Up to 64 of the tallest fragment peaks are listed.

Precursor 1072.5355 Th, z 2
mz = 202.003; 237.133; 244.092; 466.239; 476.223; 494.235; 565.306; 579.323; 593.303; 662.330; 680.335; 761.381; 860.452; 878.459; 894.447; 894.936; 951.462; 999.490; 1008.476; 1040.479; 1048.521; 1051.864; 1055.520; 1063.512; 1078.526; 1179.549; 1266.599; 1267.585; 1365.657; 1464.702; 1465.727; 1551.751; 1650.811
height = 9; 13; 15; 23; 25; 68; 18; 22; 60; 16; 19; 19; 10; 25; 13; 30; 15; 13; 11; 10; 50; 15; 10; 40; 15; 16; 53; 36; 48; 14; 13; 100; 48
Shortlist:
  ENIHVSVVSMPAWDRFEK, confident, 99%
Elemental formula: C96H146N26O28S | Calculated monoisotopic mass: 2143.0521 Da | Mass error: +2.0 ppm | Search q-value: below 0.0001 | From protein: Transketolase (BATR1942_06975, A0ABM5LWU4)
Annotated peaks:
m/z 1551.751: y13
m/z 494.235: b4
m/z 593.303: b5
m/z 1266.599: y10
m/z 1048.521: y8
m/z 1650.811: y14
m/z 1365.657: y11
m/z 1063.512: parent-18^2
m/z 878.459: b8
m/z 476.223: b4-18
m/z 466.239: a4
m/z 579.323: y4
m/z 761.381: b7-18
m/z 680.335: b6
m/z 565.306: a5
m/z 662.330: b6-18
m/z 1179.549: y9
m/z 951.462: y7
m/z 1078.526: b10-18
m/z 244.092: b2
m/z 1464.702: y12
m/z 894.447: y15^2
m/z 999.490: b17^2
m/z 237.133: HV internal
m/z 860.452: b8-18

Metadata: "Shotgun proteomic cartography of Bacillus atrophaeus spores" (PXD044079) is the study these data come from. The specimen is from Bacillus atrophaeus ATCC 9372. Sample details: strain: ATCC 9372; material: spores; extract: SDS-PAGE single band, trypsin digest. Digestion enzyme: trypsin. Recorded on Q Exactive HF.